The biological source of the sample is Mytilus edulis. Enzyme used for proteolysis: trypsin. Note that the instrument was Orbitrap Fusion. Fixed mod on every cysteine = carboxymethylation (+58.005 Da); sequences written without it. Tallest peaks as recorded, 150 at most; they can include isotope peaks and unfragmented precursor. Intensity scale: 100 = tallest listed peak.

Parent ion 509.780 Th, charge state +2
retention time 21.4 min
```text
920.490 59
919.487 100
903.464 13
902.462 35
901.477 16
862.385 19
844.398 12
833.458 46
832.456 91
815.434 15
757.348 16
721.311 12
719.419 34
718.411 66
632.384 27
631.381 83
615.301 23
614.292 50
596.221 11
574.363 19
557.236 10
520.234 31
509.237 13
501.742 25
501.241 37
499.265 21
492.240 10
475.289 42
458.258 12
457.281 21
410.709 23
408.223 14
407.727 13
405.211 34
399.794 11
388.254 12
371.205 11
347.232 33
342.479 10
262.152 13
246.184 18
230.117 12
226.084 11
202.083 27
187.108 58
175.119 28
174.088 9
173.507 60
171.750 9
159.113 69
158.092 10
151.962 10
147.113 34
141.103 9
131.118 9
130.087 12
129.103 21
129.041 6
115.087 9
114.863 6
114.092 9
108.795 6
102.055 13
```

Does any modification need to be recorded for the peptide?
Modifications to report: none.

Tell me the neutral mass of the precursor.
1017.545 Da, found by subtracting 1.00728 from the m/z and multiplying the difference by 2.

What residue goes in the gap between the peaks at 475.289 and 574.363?
The spacing of 99.074 matches valine (V), whose residue mass is 99.068.

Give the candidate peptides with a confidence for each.
VSNSGVQTVK
Chance of being right: 0.99

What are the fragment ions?
919.49 [y9] | 832.46 [y8] | 631.38 [y6] | 159.11 [a2] | 718.41 [y7] | 920.49 [y9 iso1] | 187.11 [b2] | 833.46 [y8 iso1] | 475.29 [y4] | 902.46 [y9-NH3] | 147.11 [y1] | 719.42 [y7 iso1] | 347.23 [y3] | 632.38 [y6 iso1] | 202.08 [int. SN] | 129.10 [y1-H2O] | 457.28 [y4-H2O] | 574.36 [y5] | 246.18 [y2] | 901.48 [y9-H2O] | 815.43 [y8-NH3] | 408.22 [y8-NH3^2] | 407.73 [y8-H2O^2] | 903.46 [y9-NH3 iso1] | 458.26 [y4-NH3] | 230.12 [int. QT] | 130.09 [y1-NH3] | 174.09 [int. SN-CO]

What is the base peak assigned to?
That peak, m/z 919.487, is y9: the last 9 residues (SNSGVQTVK), charge 1+.